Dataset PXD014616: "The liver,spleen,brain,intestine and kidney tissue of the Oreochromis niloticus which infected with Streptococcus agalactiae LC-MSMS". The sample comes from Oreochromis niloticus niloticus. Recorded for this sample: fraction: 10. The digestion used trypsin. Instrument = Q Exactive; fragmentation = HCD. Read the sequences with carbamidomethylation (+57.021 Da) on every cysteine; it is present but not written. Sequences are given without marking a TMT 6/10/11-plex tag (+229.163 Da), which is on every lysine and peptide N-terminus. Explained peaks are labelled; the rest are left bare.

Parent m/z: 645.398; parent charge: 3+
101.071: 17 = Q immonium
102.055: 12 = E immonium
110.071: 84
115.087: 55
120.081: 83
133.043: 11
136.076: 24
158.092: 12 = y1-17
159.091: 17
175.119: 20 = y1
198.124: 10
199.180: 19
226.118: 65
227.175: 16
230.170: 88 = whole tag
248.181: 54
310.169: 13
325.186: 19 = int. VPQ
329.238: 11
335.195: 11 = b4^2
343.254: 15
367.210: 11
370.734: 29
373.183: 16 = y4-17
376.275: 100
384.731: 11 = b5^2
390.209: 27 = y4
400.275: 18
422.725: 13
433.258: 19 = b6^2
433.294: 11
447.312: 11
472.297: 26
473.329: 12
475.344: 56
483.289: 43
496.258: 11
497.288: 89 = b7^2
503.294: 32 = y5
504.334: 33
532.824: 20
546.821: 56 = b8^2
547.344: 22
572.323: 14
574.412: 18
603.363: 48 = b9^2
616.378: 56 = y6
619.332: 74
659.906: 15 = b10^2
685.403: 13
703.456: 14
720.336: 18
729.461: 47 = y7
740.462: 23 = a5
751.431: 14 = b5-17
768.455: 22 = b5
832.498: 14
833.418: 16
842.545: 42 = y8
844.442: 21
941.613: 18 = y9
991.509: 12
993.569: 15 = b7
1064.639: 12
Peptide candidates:
- RPEGVPQVLILITGGR | firm
PTMs: only the fixed ones; Calculated monoisotopic mass: 1933.1676 Da; Intensity explained: 40%; Bond coverage: 10 of 15; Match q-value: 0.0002; Precursor neutral mass: 1933.172 Da; Residues whose order the peaks leave open: R1-G4, T13-G15